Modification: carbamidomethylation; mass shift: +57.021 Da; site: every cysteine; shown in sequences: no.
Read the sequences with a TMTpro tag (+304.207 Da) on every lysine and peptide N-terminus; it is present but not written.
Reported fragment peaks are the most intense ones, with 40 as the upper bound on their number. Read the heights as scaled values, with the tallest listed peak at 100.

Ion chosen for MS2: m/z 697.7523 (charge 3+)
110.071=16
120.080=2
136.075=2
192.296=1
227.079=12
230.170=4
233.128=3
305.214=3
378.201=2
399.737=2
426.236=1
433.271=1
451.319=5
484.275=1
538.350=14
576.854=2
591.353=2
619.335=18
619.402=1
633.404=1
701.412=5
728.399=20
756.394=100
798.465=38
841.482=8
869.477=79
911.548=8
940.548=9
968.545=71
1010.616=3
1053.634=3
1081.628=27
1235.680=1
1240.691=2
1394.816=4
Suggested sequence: QADHLVLVLPYSK, very strong
Molecular formula: C85[13C]14H161N19[15N]4O25 | Calculated monoisotopic mass: 2090.2385 Da | Mass error: -1.6 ppm | Explained intensity: 92% | Bond coverage: 11 of 12 | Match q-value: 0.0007 | Measured neutral mass: 2090.235 Da | Residues whose order the peaks leave open: A2-D3
Fragment annotation: 110.071 -> H immonium, 136.075 -> Y immonium, 305.214 -> intact tag, 399.737 -> y4^2, 426.236 -> b5-18^2, 433.271 -> b1, 451.319 -> y1, 538.350 -> y2, 619.335 -> b3, 701.412 -> y3, 728.399 -> a4, 756.394 -> b4, 798.465 -> y4, 841.482 -> a5, 869.477 -> b5, 911.548 -> y5, 940.548 -> a6, 968.545 -> b6, 1010.616 -> y6, 1053.634 -> a7, 1081.628 -> b7

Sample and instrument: Cleavage enzyme: trypsin. The peptides were measured on Orbitrap Exploris 480. The software merged each recognised isotope cluster into one peak at charge 1.